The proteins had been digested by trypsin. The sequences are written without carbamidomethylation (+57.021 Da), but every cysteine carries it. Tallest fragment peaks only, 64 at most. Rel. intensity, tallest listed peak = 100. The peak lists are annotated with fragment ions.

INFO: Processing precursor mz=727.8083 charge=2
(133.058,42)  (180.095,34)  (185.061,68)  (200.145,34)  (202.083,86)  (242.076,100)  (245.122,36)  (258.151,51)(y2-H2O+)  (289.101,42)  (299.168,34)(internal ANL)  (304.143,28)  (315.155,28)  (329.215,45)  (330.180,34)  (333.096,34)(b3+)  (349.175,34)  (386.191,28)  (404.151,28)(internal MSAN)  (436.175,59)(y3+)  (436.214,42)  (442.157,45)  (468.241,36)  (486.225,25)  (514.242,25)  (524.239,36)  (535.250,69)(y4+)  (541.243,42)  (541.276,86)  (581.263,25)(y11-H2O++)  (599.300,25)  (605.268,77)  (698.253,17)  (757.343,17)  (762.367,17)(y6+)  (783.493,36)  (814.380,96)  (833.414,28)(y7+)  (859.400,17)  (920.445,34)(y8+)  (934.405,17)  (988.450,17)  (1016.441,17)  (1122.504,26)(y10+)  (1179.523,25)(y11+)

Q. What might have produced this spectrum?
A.
1. DCGAMSANLVCEK, 99%

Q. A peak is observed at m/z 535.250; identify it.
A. The annotation at m/z 535.250 is y4+, which stands for the last 4 residues (VCEK), charge 1+.

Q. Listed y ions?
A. y3, y4, y6, y7, y8, y10 and y11.

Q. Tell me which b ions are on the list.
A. b3.